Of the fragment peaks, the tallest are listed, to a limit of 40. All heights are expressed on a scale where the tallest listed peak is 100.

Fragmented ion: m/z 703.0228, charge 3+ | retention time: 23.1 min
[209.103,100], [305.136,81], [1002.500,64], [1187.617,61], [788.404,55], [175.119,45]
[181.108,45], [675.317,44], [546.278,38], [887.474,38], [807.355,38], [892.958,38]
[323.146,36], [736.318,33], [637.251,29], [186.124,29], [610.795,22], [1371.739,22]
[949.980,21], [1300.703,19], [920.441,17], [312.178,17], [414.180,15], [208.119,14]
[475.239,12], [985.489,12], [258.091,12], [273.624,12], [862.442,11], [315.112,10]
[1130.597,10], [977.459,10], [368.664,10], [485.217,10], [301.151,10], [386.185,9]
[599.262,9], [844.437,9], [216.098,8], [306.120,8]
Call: HANPC[+57.0215]GVALGKDVLEAYHR
Match confidence: 0.99
PTMs: carbamidomethylation on C5
Chemical formula: C91H143N29O27S
Calculated mass: 2106.0429 Da
Error: +1.7 ppm
Explained intensity: 93%
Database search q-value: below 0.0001
Organism: Aliivibrio salmonicida
Neutral mass: 2106.047 Da
Explained peaks:
175.119: y_1
181.108: a_2
186.124: internal-GK
209.103: b_2
258.091: internal-PC[+57.0215]
301.151: internal-GKD
305.136: b_3-H2O
306.120: b_3-NH3
312.178: y_2
315.112: internal-PC[+57.0215]G
323.146: b_3
368.664: b_7++
414.180: internal-PC[+57.0215]GV
475.239: y_3
485.217: internal-PC[+57.0215]GVA
546.278: y_4
610.795: b_12++
637.251: b_6
675.317: y_5
736.318: b_7
788.404: y_6
807.355: b_8
844.437: y_15++
887.474: y_7
892.958: y_16++
920.441: b_9
949.980: y_17++
977.459: b_10
1002.500: y_8
1130.597: y_9
1187.617: y_10
1300.703: y_11
1371.739: y_12

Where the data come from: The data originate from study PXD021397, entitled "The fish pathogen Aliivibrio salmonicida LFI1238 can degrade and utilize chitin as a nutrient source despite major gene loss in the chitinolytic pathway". Organism(s): Aliivibrio salmonicida LFI1238. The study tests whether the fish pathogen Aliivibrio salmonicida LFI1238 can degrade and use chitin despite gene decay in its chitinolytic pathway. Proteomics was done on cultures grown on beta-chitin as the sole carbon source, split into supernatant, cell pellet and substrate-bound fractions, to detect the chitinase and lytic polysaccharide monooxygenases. Recorded for this sample: strain: LFI1238; medium: minimal medium with 1% beta-chitin as sole carbon source; time: mid-exponential phase. The protease used was trypsin. Setup: Q Exactive, HCD.